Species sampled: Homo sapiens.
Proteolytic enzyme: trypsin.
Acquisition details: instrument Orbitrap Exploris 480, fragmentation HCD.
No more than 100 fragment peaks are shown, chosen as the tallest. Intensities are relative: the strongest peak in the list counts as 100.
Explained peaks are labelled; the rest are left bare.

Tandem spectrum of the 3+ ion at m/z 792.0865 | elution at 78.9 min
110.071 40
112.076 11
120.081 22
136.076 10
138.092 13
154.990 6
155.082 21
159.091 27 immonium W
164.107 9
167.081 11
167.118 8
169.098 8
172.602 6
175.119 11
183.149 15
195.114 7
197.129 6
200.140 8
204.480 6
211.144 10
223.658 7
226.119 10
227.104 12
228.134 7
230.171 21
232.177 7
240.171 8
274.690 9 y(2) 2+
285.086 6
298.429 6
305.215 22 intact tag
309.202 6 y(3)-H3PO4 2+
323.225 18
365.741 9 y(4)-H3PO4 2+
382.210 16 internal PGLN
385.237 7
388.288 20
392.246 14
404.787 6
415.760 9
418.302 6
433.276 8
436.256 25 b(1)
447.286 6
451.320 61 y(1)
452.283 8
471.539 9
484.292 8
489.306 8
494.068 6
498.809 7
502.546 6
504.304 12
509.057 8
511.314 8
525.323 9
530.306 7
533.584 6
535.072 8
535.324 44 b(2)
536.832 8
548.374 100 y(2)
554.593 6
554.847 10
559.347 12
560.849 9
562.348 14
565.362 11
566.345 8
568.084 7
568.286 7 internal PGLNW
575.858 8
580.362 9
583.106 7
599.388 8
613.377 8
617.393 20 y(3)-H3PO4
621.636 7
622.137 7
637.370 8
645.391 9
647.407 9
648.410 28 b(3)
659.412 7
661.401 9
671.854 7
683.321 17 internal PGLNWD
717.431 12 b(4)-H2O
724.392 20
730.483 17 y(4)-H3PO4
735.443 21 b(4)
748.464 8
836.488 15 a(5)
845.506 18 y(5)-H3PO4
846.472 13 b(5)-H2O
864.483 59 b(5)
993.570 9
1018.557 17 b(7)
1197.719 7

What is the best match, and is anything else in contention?
* [TMTpro]-MVISEPGLNWDIS[Phospho]PK[TMTpro]: 99%

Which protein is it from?
Little elongation complex subunit 2 (ICE2, Q659A1), residues 5 to 19.

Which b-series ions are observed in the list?
b1, b2, b3, b4, b5 and b7.